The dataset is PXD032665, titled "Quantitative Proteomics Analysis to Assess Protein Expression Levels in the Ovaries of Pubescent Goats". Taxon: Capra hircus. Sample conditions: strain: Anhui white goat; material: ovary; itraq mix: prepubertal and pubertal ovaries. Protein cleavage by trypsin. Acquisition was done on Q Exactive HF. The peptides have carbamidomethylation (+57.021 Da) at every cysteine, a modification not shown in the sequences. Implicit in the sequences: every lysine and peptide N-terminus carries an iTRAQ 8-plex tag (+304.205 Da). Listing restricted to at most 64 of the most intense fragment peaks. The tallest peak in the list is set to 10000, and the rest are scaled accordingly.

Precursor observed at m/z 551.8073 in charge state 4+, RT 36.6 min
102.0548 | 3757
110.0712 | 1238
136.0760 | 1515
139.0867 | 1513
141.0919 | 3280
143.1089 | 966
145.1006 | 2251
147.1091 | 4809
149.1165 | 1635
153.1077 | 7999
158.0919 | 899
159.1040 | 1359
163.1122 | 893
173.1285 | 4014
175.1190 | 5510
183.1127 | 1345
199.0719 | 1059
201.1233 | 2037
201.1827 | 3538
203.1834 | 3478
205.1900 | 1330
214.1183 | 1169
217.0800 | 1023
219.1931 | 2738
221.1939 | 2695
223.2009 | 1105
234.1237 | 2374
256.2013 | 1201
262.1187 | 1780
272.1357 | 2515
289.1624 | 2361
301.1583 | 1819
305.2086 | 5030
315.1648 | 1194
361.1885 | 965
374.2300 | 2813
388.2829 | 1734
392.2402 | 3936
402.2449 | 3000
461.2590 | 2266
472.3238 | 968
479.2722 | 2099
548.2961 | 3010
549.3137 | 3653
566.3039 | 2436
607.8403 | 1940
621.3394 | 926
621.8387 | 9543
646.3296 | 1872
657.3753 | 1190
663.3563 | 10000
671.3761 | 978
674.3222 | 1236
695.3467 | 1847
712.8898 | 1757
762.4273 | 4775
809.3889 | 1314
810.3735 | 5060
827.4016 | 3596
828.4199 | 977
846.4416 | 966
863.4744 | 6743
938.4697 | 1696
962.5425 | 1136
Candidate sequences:
  SSSEDKVTVNFINR | 99%
PTMs: only the fixed ones; Calculated monoisotopic mass: 2203.2058 Da; Precursor mass error: -2.6 ppm; Matched intensity: 59%; Bond coverage: 13 of 13; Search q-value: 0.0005; Species: Capra hircus; Observed mass: 2203.200 Da; Termini: one end was not made by the enzyme
Peaks accounted for: 663.3563 y5, 621.8387 b6^2+, 863.4744 y7, 175.1190 y1, 810.3735 b5, 762.4273 y6, 173.1285 internal-VT-28, 392.2402 b1, 102.0548 imm. E, 549.3137 y4, 548.2961 b3-18, 402.2449 y3, 272.1357 y2-17, 566.3039 b3, 234.1237 internal-NF-28, 289.1624 y2, 461.2590 b2-18, 479.2722 b2, 201.1233 internal-VT, 646.3296 y5-17, 695.3467 b4, 262.1187 internal-NF, 712.8898 b8-18^2+, 183.1127 internal-VT-18, 315.1648 internal-TVN, 214.1183 internal-VN, 962.5425 y8, 199.0719 internal-SE-18, 217.0800 internal-SE, 671.3761 b7^2+, 846.4416 y7-17, 361.1885 internal-VNF, 158.0919 y1-17